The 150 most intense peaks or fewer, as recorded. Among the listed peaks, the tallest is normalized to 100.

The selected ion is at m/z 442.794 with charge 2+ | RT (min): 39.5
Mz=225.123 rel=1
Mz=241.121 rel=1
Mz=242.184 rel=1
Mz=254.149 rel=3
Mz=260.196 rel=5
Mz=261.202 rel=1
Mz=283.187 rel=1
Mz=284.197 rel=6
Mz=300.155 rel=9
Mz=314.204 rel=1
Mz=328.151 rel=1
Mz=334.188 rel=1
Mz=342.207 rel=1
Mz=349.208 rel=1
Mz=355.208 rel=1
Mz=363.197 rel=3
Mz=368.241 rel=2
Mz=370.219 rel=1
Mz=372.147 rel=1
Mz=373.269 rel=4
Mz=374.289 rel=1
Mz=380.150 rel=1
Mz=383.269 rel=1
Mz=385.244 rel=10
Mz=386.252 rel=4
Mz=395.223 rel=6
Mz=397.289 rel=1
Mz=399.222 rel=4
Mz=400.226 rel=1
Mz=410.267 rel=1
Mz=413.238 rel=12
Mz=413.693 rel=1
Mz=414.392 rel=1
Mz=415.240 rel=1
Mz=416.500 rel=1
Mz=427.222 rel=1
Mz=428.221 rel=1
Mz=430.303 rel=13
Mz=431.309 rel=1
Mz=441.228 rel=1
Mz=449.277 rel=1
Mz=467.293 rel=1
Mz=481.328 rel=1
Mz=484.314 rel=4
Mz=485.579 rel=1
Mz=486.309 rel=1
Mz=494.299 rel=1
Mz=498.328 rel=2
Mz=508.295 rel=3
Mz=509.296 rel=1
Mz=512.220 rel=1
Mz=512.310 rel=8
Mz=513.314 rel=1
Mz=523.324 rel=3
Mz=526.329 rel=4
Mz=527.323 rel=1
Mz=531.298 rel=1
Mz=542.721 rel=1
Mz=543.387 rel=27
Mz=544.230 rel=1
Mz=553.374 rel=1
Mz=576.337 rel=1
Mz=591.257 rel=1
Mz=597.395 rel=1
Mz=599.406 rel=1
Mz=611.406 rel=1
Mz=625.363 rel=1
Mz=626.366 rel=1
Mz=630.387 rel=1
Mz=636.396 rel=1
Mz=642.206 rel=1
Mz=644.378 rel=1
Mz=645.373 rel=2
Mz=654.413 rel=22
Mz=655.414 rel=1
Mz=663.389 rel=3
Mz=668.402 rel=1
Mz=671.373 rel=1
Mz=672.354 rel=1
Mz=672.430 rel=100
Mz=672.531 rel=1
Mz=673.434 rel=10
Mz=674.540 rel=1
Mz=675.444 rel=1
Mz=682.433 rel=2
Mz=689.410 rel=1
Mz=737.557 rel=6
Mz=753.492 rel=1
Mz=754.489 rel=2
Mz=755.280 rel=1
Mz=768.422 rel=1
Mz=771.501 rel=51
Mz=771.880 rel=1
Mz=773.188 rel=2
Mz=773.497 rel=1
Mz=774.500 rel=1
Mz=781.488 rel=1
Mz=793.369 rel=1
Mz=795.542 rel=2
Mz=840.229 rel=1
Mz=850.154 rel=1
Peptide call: LVELGLIK
How sure: moderate
Next best: IVELGLLK (very weak)
Mass alone cannot separate the I and L versions.
Measured neutral mass: 883.573 Da
Peak assignments for the leading candidate: 260.196: y2 | 261.202: y2 M+1 | 284.197: internal-LGL | 300.155: internal-ELG | 314.204: a3 | 342.207: b3 | 386.252: y7(2+) | 399.222: internal-VELG | 400.226: internal-VELG M+1 | 413.238: internal-ELGL | 430.303: y4 | 431.309: y4 M+1 | 484.314: a5 | 494.299: b5-18 | 512.310: b5 | 513.314: b5 M+1 | 543.387: y5 | 654.413: y6-18 | 655.414: y6-18 M+1 | 672.430: y6 | 673.434: y6 M+1 | 753.492: y7-18 | 771.501: y7

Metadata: Species sampled: Flavobacterium johnsoniae. Digestion protease: trypsin. These spectra were measured on timsTOF Pro.